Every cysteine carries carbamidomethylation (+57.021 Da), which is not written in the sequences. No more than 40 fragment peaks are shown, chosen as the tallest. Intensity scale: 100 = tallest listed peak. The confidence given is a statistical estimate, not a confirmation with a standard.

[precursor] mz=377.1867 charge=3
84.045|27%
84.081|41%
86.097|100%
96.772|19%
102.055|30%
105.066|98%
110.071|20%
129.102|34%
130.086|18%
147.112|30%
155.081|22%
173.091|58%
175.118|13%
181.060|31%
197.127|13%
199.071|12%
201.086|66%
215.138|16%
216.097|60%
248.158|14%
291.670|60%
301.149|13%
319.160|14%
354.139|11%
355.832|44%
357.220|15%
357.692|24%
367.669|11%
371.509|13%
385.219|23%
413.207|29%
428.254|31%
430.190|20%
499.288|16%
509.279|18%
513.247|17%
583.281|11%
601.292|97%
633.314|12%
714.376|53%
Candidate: SQAEISEHTK [0.99]
Modifications: none; Chemical formula: C46H76N14O19; Calculated mass: 1128.5411 Da; Precursor mass error: -2.5 ppm; Neutral mass: 1128.538 Da; Specificity: one end was not made by the enzyme; Residues whose order the peaks leave open: S1-Q2, A3-E4, S6-E7
Matched peaks: 84.045 is E-H2O immonium | 84.081 is K-NH3 immonium | 86.097 is L/I immonium | 102.055 is E immonium | 110.071 is H immonium | 129.102 is y1-H2O | 130.086 is y1-NH3 | 147.112 is y1 | 173.091 is internal AE-CO | 199.071 is b2-NH3 | 201.086 is internal AE | 216.097 is b2 | 248.158 is y2 | 301.149 is y5 2+ | 354.139 is internal SEH | 357.692 is y6 2+ | 371.509 is prec-NH3 3+ | 385.219 is y3 | 413.207 is y7-H2O 2+ | 513.247 is y9-NH3 2+ | 583.281 is y5-H2O | 601.292 is y5 | 714.376 is y6

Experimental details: Protease: trypsin. Spectra from Q Exactive, fragmentation method HCD.